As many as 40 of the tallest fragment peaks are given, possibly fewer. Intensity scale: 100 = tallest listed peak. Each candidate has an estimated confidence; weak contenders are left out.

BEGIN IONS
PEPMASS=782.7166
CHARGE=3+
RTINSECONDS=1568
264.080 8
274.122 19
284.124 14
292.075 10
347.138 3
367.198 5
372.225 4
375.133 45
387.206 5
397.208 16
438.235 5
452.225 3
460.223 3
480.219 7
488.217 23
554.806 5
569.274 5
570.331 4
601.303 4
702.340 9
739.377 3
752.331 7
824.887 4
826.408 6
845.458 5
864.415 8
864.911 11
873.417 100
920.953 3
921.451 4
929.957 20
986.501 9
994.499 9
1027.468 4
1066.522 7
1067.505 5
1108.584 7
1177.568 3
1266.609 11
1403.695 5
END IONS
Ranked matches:
1. DVC(cam)LIPSSAHGTNPASAVMAGYK	0.90
Formula: C100H160N28O33S2
Precursor mass error: +5.8 ppm
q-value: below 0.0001
Protein match: Glycine dehydrogenase (decarboxylating) (gcvP, A0A7Y4MRW8)
Residues the ladder does not order: D1-V2, S7-A9, G11-N13, P14-A15, A17-V18, G21-K23
Peak identities:
274.122,int(C(cam)L)
347.138,a3
367.198,y3
375.133,b3
387.206,int(C(cam)LI)
438.235,y4
460.223,a4
480.219,int(PSSAH)
488.217,b4
569.274,y5
601.303,b5
702.340,y14++
739.377,y7
824.887,y17++
826.408,y8
864.415,y18-H2O++
864.911,y18-NH3++
873.417,y18++
920.953,y19-H2O++
921.451,y19-NH3++
929.957,y19++
986.501,y20++
994.499,y10
1066.522,y21++
1266.609,y13

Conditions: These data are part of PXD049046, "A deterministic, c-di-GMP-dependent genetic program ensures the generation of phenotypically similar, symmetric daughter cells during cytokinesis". Material from Myxococcus xanthus was analysed. The sample: material: cells; treatment: biotin 100 µM and cephalexin 35 µg/ml; time: 4 h; medium: 1% CTT liquid medium; extract: streptavidin enrichment of biotinylated proteins, on-bead tryptic digest. Cleaved with trypsin. Note that the data were acquired on Orbitrap Exploris 480 with HCD fragmentation.